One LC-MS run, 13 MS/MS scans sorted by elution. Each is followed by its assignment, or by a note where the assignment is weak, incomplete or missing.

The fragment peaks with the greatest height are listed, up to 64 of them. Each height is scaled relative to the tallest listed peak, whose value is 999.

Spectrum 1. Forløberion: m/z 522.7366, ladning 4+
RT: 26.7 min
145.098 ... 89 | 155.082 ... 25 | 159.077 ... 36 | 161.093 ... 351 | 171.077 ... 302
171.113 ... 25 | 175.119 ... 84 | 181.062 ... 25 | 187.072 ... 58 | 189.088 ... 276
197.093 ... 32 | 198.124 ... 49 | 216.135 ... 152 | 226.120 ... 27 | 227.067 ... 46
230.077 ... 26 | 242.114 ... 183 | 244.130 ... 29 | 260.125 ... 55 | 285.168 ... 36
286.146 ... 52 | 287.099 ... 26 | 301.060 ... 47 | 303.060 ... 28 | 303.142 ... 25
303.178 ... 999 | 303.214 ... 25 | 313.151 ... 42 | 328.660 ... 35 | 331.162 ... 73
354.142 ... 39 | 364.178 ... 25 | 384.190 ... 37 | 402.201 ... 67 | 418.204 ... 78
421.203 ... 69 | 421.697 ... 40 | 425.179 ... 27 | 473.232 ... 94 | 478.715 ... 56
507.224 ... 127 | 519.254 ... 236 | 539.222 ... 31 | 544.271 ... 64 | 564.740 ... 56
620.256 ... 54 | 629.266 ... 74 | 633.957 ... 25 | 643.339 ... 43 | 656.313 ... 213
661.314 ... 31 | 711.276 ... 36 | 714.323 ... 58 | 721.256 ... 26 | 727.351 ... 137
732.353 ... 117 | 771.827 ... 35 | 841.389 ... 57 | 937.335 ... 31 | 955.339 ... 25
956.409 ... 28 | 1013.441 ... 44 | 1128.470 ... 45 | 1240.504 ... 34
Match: STAASKDAVEDGN[Deamidated]NAHTDQR
Assignment confidence: 90%
Runners-up: STAASKDAVEDGNN[Deamidated]AHTDQR, 5%
The peaks do not settle the modification site.
Interpreted peaks (best match):
159.08	AS internal
161.09	a2+
171.08	b2-H2O+
171.11	AV internal
175.12	y1+
187.07	DA internal
189.09	b2+
198.12	SK-H2O internal
216.14	SK internal
230.08	N[Deamidated]N internal
242.11	b3-H2O+
244.13	KD internal
260.13	b3+
285.17	y2-H2O+
287.10	GN[Deamidated]N internal
303.18	y2+
313.15	b4-H2O+
328.66	y5++
331.16	b4+
354.14	HTD internal
364.18	y6++
402.20	ASKD internal
418.20	y3+
421.20	y7++
425.18	AHTD internal
478.72	y8++
507.22	y9++
519.25	y4+
564.74	y10++
620.26	y11-H2O++
629.27	y11++
633.96	y18+++
656.31	y5+
661.31	b7+
727.35	y6+
732.35	b8+
771.83	y14++
841.39	y7+
1013.44	y9+
1128.47	y10+

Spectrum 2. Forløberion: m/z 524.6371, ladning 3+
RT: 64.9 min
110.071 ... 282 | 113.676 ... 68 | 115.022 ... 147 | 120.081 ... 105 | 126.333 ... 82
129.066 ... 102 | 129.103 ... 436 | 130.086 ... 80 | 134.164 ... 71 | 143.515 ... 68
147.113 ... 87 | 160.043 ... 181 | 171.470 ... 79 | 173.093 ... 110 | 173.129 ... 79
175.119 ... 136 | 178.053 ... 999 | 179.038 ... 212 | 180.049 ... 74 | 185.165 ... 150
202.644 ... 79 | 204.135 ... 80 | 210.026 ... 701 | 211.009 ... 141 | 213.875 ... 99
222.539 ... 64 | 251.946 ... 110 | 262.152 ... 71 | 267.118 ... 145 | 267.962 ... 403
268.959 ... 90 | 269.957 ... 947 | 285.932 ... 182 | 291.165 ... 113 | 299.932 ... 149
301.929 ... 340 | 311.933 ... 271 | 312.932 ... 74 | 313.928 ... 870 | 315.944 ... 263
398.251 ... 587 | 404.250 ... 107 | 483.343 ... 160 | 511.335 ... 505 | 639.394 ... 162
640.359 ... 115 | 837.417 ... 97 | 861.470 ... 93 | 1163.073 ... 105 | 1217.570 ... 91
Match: RVAAIQAEEAKLSGK via the M+1 peak
Assignment confidence: 99%
Interpreted peaks:
129.10	y1-H2O+
130.09	y1-NH3+
147.11	y1+
204.14	y2+
291.17	y3+
398.25	b4+
404.25	y4+
483.34	a5+
511.34	b5+
639.39	b6+
861.47	y8+

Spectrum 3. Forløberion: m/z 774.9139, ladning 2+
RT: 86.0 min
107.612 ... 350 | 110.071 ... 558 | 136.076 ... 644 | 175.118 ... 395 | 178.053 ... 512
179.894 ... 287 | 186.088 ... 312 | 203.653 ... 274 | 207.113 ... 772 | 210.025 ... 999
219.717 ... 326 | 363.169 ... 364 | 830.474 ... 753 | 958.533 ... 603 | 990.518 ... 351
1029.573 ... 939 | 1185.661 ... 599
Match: AYQGVAQGSEVAVLR via the M+1 peak
Assignment confidence: 90%
Interpreted peaks:
136.08	immonium Y
175.12	y1+
186.09	QG internal
207.11	a2+
363.17	b3+
830.47	y8+
958.53	y9+
1029.57	y10+
1185.66	y12+

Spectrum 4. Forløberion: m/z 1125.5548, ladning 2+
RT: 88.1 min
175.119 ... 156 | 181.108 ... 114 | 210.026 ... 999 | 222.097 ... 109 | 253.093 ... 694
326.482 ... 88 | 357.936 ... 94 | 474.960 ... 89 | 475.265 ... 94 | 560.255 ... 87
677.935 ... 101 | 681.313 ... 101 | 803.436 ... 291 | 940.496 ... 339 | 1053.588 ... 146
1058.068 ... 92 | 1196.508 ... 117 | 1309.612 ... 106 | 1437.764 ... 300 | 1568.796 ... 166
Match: HDPSLMMGQQALHGSALQATR via the M+1 peak
Assignment confidence: 90%
Interpreted peaks:
175.12	y1+
253.09	b2+
475.27	y4+
560.26	PSLMM internal
681.31	b6+
803.44	y8+
940.50	y9+
1053.59	y10+
1196.51	b11+
1309.61	b12+
1437.76	y14+
1568.80	y15+

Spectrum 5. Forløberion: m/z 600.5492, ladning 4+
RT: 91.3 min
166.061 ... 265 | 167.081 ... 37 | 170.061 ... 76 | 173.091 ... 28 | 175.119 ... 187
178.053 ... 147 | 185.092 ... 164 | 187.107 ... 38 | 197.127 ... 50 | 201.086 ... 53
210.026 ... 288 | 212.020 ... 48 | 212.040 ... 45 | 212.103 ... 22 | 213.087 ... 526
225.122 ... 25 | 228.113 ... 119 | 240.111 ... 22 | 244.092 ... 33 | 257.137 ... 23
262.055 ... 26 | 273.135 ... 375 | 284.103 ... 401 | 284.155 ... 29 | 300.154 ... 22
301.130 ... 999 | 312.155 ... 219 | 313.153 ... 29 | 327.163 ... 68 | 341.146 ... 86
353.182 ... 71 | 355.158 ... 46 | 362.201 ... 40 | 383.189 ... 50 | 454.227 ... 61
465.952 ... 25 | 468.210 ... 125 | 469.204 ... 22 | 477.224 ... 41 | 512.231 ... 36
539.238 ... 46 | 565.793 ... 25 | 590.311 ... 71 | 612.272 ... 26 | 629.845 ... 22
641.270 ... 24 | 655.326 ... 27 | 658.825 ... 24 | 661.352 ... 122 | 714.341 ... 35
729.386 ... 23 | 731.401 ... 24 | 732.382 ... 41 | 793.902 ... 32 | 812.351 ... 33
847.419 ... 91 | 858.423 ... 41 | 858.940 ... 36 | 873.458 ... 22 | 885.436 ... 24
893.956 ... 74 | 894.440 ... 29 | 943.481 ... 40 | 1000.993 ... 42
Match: YHPDVAEEAQKAHAEMLFRR via the M+1 peak
Assignment confidence: 99%
Interpreted peaks:
175.12	y1+
273.14	a2+
300.15	VAE internal
301.13	b2+
312.16	PDV internal
383.19	PDVA internal
512.23	PDVAE internal
565.79	y9++
612.27	b5+
629.85	y10++
641.27	PDVAEE internal
729.39	y12++
793.90	y13++
812.35	b7+
858.42	y14++
885.44	y15-NH3++
893.96	y15++
943.48	y16++
1000.99	y17++

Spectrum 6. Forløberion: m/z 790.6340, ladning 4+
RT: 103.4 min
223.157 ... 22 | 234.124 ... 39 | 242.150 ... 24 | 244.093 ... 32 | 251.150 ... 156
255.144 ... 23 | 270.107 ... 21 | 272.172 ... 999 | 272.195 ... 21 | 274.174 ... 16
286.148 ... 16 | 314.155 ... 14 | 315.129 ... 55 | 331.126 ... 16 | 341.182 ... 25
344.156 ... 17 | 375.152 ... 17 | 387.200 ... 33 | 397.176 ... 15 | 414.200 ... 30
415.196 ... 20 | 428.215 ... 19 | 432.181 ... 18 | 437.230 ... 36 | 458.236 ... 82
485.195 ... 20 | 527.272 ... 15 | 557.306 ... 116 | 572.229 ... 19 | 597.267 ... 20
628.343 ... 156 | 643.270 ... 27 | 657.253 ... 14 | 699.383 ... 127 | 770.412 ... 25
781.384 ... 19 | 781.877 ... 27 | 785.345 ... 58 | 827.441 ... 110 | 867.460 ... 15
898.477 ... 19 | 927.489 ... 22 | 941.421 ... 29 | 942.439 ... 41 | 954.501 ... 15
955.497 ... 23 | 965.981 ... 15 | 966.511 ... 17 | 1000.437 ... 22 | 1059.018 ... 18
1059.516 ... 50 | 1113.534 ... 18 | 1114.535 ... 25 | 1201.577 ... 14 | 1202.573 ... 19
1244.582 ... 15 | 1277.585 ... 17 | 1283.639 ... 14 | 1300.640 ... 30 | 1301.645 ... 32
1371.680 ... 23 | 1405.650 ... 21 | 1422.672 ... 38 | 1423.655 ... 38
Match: GTESGASASPDKIVANEVAQDSSGAGAAAVADPR via the M+3 peak
Assignment confidence: 90%
Interpreted peaks:
242.15	AAV internal
244.09	NE internal
255.14	y2-NH3+
270.11	b3-H2O+
272.17	y2+
315.13	ANE internal
331.13	QDS internal
341.18	PDK internal
375.15	b4+
387.20	y3+
414.20	VANE internal
428.22	SPDK internal
458.24	y4+
485.20	b6-H2O+
557.31	y5+
572.23	b7-H2O+
628.34	y6+
643.27	b8-H2O+
699.38	y7+
770.41	y8+
827.44	y9+
898.48	y10+
955.50	y11+
1201.58	b13+
1202.57	b13+ M+1
1244.58	y14+
1300.64	b14+
1301.65	b14+ M+1
1371.68	b15+

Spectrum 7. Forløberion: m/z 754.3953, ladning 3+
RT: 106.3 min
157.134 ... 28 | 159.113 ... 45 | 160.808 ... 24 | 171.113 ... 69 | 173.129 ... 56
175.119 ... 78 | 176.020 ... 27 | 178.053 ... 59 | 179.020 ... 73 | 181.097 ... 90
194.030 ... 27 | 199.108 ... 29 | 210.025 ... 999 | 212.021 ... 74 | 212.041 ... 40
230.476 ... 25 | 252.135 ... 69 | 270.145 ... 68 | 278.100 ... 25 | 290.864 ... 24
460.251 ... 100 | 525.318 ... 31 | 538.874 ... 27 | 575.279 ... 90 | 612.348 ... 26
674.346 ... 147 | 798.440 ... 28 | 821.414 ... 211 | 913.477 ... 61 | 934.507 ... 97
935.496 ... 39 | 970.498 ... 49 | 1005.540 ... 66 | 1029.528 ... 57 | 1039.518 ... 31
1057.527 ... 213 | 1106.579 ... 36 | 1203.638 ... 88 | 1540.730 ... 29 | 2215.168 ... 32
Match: TARPVSSVDGSPTALFVDGVER via the M+1 peak
Assignment confidence: 99%
Interpreted peaks:
175.12	y1+
252.14	PTA-H2O internal
270.15	PTA internal
460.25	y4+
525.32	b5+
575.28	y5+
612.35	b6+
674.35	y6+
798.44	b8+
821.41	y7+
913.48	b9+
934.51	y8+
970.50	b10+
1005.54	y9+
1029.53	a11+
1039.52	b11-H2O+
1057.53	b11+
1106.58	y10+
1203.64	y11+

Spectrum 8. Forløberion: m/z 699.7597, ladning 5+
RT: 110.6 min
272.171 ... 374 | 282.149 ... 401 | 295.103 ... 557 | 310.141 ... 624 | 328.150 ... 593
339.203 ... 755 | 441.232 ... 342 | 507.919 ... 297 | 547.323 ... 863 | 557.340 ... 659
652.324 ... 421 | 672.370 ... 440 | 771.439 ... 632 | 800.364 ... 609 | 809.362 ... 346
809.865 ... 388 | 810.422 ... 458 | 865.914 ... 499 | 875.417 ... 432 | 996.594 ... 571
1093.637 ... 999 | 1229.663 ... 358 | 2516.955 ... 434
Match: GGETTHEALAEHAETTLPTELPNPPKVDLTAPR via the M+2 peak
Assignment confidence: 60%
Runners-up: something else, 40%
Interpreted peaks:
272.17	y2+
310.14	PTE-H2O internal
328.15	PTE internal
441.23	LPTE internal
547.32	y10++
557.34	y5+
672.37	y6+
771.44	y7+
809.36	b16-H2O++
809.87	b16-H2O++ M+1
865.91	b17-H2O++
996.59	y9+
1093.64	y10+

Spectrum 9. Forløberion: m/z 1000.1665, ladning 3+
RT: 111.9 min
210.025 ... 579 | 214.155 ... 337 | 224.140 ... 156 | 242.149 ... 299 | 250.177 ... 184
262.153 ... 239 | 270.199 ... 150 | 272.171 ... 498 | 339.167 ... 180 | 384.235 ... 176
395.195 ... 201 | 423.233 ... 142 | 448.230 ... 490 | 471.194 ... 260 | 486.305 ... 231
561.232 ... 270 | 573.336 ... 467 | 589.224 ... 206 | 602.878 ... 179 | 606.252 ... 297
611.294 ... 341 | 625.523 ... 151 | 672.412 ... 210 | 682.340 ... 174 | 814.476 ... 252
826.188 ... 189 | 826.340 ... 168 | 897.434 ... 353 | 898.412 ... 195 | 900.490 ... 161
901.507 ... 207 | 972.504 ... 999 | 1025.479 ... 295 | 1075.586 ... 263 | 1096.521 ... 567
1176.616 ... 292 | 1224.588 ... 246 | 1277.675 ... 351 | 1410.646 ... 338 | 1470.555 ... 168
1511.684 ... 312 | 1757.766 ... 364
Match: FDNAASPPPPPLEATGSATTSSSAAVSTLPR via the M+1 peak
Assignment confidence: 90%
Interpreted peaks:
242.15	AAV internal
272.17	y2+
486.31	y4+
573.34	y5+
589.22	b6-NH3+
606.25	b6+
672.41	y6+
814.48	y8+
897.43	y19++
901.51	y9+
1075.59	y11+
1176.62	y12+
1277.68	y13+

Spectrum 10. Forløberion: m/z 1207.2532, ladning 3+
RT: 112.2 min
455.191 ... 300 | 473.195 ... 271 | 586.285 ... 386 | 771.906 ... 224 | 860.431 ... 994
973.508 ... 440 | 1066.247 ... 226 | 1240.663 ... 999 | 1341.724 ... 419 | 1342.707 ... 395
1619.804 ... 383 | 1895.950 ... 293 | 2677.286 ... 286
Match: LSDGAAAPGKADDIAGTQSC[Carbamidomethyl]IYDTPGLLPHWHQR via the M+1 peak
Assignment confidence: 60%
Runners-up: something else, 40%
Interpreted peaks:
586.29	b7+
860.43	y6+
973.51	y7+
1240.66	y10+
1341.72	y11+
1619.80	y13+

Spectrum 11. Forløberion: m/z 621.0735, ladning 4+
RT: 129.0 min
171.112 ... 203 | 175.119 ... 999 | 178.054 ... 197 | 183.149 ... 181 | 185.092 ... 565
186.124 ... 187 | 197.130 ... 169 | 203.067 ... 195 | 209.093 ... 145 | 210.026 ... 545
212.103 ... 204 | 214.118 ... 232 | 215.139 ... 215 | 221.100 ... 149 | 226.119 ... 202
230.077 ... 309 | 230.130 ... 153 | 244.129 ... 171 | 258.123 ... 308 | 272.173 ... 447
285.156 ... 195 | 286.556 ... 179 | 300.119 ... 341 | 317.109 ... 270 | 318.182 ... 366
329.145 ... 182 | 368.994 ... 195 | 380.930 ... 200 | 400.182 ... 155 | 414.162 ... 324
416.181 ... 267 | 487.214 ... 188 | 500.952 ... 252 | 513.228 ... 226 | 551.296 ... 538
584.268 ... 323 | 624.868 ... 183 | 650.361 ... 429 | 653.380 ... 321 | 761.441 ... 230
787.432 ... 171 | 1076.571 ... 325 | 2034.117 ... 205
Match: PSDNVAWYDKGPVEWLPRPVR
Assignment confidence: 90%
Interpreted peaks:
175.12	y1+
185.09	b2+
186.12	y3++
285.16	NVA internal
300.12	b3+
317.11	SDN internal
329.15	DNV internal
400.18	DNVA internal
414.16	b4+
416.18	SDNV internal
513.23	b5+
584.27	b6+
624.87	y10++
653.38	y11++

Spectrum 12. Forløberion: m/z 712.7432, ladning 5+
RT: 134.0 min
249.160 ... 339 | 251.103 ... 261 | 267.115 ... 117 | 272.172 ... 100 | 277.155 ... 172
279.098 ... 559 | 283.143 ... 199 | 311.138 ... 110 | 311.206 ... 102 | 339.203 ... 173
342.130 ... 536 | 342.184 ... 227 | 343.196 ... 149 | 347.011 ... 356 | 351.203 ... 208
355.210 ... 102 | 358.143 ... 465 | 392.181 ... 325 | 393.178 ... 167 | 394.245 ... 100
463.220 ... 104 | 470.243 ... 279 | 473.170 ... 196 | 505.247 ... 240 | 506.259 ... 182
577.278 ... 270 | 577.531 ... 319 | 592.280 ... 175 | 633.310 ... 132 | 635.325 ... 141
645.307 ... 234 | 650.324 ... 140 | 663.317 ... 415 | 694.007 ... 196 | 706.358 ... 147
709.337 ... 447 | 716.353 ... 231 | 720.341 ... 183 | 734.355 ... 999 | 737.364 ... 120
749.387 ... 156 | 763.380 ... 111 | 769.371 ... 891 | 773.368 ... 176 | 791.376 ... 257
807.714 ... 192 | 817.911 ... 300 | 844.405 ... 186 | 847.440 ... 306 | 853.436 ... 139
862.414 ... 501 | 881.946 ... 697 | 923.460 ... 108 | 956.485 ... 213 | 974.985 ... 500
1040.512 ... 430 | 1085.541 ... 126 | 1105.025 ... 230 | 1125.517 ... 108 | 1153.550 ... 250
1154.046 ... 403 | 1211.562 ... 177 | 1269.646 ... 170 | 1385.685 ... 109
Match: GAPLMYSAALYDPEMWGAHLDALENTTREHAK via the M+1 peak
Assignment confidence: 99%
Interpreted peaks:
249.16	LY-CO internal
251.10	YS internal
277.16	LY internal
279.10	YD internal
311.21	a4+
339.20	b4+
342.13	DPE internal
342.18	PLM internal
343.20	SAAL internal
355.21	y3+
358.14	PEM internal
392.18	LYD internal
393.18	YSAA internal
463.22	ALYD internal
470.24	b5+
473.17	DPEM internal
505.25	PLMY internal
592.28	PLMYS internal
633.31	b6+
635.33	y11++
650.32	y17+++
663.32	PLMYSA internal
694.01	y18+++
720.34	b7+
749.39	y13++
763.38	a8+
769.37	y20+++
773.37	b8-H2O+
791.38	b8+
807.71	y21+++
817.91	y14++
844.41	b9-H2O+
853.44	y15++
862.41	b9+
881.95	y16++
956.49	y8+
974.99	y17++
1040.51	y18++
1085.54	y9+
1105.03	y19++
1153.55	y20++
1154.05	y20++ M+1
1269.65	y11+

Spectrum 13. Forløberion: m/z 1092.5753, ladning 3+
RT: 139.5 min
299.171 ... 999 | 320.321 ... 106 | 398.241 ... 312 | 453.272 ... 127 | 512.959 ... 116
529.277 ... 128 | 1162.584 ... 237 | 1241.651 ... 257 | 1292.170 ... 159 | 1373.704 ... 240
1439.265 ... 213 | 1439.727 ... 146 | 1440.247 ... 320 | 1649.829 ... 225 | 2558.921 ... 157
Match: VAQVMYTPIEETVELEQEEALRTLVLDR via the M+1 peak
Assignment confidence: 60%
Runners-up: something else, 40%
Interpreted peaks:
299.17	b3+
398.24	b4+
529.28	b5+
1241.65	y21++
1292.17	y22++
1373.70	y23++

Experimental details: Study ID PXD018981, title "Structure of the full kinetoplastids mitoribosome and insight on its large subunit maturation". Species in the dataset: Leishmania tarentolae and Trypanosoma cruzi cruzi. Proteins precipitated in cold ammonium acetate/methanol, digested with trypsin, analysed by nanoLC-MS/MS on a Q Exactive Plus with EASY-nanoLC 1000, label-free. Protein cleavage by trypsin. MS/MS fragmentation: HCD.